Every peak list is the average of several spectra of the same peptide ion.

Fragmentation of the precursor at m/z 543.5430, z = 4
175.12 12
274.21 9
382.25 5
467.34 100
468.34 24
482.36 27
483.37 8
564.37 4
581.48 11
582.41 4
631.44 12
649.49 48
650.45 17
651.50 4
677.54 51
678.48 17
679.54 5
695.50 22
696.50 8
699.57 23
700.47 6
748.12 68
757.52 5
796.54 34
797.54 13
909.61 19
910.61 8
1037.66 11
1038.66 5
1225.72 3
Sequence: NRPVPIPGN(deam)GMQLTNVAHVR (0.80); alternatively NRPVPIPGNGMQLTN(deam)VAHVR (0.10); alternatively NRPVPIPGNGMQ(deam)LTNVAHVR (0.05)
The site of the modification is ambiguous.
Peaks accounted for (first sequence):
  467.34 b4
  748.12 y14 2+
  677.54 b6
  649.49 a6
  796.54 y7
  482.36 y4
  468.34 b4 iso1
  699.57 y13 2+
  695.50 y6
  909.61 y8
  797.54 y7 iso1
  175.12 y1
  1037.66 y9
  581.48 y5
  274.21 y2
  696.50 y6 iso1
  910.61 y8 iso1
  483.37 y4 iso1
  757.52 b7-NH3
  1038.66 y9 iso1
  582.41 y5 iso1
  1225.72 y11

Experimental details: Organism of origin: Zea mays. MS2 fragmentation method: HCD. Fragment m/z values are accurate only to about 0.5.